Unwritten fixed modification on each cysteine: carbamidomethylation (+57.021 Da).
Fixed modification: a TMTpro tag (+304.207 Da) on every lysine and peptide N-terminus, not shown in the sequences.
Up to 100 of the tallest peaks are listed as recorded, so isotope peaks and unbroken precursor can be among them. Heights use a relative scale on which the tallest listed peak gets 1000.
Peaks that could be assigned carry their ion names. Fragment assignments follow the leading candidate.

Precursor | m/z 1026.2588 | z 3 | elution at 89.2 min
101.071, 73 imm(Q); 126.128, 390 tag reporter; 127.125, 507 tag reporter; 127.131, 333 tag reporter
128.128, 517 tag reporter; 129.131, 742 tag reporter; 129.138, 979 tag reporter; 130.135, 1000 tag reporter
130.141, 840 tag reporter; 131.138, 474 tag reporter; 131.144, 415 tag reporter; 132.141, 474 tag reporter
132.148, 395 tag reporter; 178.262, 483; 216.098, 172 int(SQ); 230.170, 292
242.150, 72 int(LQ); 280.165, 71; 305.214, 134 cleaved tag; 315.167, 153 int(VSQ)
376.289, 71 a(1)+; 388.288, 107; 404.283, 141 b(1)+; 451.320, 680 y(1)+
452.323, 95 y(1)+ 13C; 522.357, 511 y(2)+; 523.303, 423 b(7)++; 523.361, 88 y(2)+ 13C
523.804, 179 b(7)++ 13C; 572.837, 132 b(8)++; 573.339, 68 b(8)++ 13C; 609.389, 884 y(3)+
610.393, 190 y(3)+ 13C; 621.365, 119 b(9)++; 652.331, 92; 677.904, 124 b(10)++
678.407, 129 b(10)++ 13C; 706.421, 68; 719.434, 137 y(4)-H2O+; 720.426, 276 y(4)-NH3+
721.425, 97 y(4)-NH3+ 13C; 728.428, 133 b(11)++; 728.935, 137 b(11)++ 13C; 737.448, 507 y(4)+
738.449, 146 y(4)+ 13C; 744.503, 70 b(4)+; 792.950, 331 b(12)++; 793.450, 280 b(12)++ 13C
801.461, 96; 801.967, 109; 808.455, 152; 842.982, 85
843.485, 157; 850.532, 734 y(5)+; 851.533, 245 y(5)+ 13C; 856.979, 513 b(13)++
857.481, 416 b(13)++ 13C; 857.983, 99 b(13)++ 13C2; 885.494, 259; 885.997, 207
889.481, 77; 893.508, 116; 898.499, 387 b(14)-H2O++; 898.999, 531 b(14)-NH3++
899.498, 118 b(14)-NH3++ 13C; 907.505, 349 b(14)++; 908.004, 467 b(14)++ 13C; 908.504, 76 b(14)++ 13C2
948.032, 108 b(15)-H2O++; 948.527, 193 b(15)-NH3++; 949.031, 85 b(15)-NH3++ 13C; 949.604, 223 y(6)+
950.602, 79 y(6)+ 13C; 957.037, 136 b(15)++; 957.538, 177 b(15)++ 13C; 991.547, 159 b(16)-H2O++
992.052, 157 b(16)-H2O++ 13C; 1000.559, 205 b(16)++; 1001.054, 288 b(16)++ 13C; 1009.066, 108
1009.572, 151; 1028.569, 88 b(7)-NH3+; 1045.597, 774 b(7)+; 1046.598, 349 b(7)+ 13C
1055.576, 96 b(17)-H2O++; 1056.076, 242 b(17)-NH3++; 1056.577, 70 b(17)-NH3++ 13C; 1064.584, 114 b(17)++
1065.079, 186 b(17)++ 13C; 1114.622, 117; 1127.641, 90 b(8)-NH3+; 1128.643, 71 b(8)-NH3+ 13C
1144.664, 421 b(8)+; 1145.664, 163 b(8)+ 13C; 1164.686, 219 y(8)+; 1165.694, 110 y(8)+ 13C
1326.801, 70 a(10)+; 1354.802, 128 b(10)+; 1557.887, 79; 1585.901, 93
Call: VALRGEDVPLTEQTVSQVLQSAK, very high
Modifications: only the fixed ones; Monoisotopic mass: 3075.7425 Da; Cleavages seen: 18 of 22; Taxon: Mus musculus; Neutral mass: 3075.755 Da; Stretches of unproven order: A2-R4, G5-D7

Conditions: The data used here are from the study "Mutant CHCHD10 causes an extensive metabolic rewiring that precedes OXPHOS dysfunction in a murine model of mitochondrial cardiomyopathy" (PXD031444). Organism: Mus musculus. Experimental condition: material: heart. Cleaved with trypsin. The mass spectrometer used was Orbitrap Fusion Lumos, with HCD as the fragmentation method.